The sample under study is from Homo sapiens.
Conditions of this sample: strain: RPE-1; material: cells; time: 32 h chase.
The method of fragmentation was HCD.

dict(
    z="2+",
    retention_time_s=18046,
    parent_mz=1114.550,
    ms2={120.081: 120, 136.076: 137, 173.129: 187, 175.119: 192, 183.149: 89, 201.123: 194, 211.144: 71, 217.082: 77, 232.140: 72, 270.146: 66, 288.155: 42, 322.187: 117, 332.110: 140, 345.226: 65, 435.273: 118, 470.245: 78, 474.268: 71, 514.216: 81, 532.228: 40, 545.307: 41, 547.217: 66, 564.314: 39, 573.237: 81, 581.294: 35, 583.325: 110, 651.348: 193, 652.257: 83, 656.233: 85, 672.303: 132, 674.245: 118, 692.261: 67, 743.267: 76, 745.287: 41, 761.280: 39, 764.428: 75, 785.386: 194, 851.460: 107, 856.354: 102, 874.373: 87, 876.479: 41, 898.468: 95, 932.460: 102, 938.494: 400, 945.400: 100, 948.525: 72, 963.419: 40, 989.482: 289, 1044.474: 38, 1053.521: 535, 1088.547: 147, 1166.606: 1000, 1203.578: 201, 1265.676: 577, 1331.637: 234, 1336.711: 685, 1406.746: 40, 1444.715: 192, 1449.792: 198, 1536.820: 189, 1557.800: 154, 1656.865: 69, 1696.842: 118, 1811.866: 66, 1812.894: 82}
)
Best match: SLSEDC[+57.0215]SLAVLDSSLSELFR (0.99)
Mods: carbamidomethylation on C6
Chemical formula: C94H154N24O36S
Bonds covered: 18 of 19
Protein: Methylosome protein WDR77 (WDR77, Q9BQA1)
Position in protein: 273-292
Protein's organism: Homo sapiens
Measured neutral mass: 2227.085 Da
Fragment ions: y10 = 1166.606, y12 = 1336.711, y11 = 1265.676, y9 = 1053.521, y8 = 938.494, y13 = 1449.792, b2 = 201.123, y5 = 651.348, y1 = 175.119, y14 = 1536.820, a2 = 173.129, internal SED = 332.110, imm(F) = 120.081, b6-H2O = 674.245, y3 = 435.273, y15 = 1696.842, y2 = 322.187, y7 = 851.460, b9-H2O = 945.400, b5-H2O = 514.216, internal SE = 217.082, y6 = 764.428, b6 = 692.261, b3-H2O = 270.146, y16 = 1811.866, b3 = 288.155, b5 = 532.228, b9 = 963.419, y4 = 564.314, b7-H2O = 761.280, b10-H2O = 1044.474